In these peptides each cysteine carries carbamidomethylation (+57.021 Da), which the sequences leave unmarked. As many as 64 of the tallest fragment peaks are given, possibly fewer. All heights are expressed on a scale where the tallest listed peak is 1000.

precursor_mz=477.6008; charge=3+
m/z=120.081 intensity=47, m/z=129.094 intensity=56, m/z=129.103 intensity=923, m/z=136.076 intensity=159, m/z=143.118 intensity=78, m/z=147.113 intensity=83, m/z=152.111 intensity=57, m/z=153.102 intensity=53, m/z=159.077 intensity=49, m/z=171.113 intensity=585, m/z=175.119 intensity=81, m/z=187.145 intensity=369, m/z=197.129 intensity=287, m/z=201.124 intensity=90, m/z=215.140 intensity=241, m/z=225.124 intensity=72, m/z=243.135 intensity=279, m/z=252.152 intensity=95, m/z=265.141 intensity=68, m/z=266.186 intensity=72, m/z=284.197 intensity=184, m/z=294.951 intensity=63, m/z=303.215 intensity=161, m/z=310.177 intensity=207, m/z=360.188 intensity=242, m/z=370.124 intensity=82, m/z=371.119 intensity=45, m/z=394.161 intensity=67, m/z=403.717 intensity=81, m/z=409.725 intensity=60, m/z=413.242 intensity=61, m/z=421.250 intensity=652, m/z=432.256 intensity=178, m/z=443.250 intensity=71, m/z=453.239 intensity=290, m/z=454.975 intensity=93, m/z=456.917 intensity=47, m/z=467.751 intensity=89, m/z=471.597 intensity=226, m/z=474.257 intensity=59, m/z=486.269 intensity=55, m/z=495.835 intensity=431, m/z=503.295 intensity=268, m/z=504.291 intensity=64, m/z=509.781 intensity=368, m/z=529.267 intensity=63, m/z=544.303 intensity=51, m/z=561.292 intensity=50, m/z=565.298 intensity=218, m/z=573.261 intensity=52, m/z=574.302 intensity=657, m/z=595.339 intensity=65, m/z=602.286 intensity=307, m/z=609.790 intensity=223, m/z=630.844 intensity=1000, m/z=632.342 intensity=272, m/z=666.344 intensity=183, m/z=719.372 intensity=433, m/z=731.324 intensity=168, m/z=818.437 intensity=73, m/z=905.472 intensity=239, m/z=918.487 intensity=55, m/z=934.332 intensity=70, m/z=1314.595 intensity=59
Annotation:
m/z 175.119: y1 +R
m/z 303.215: y2 +K
m/z 152.111: y2++
m/z 432.256: y3 +E
m/z 503.295: y4 +A
m/z 252.152: y4++
m/z 632.342: y5 +E
m/z 719.372: y6 +S
m/z 360.188: y6++
m/z 818.437: y7 +V
m/z 409.725: y7++
m/z 905.472: y8 +S
m/z 453.239: y8++
m/z 509.781: y9++ +I
m/z 574.302: y10++ +E
m/z 630.844: y11++ +I
m/z 171.113: b1 +(ac)-K
m/z 284.197: b2 +I
m/z 413.242: b3 +E
m/z 486.269: y4-NH3
m/z 565.298: y10-H2O++
m/z 266.186: b2-H2O
m/z 143.118: a1
m/z 471.597: precursor-H2O+++
m/z 201.124: IS internal
m/z 215.140: IE-CO internal
m/z 225.124: IE-H2O internal
m/z 243.135: IE internal
m/z 443.250: IEIS internal
Sequences that fit:
  (ac)-KIEISVSEAEKR 99%
Elemental formula: C61H107N17O22
Monoisotopic mass: 1429.7777 Da
From protein: Sorting nexin-4 (SNX4, O95219)
Protein positions: 57-68
Protein's organism: Homo sapiens
Stretches of unproven order: none

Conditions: Organism: Homo sapiens. Protease for the digest: trypsin. Fragmentation technique: HCD.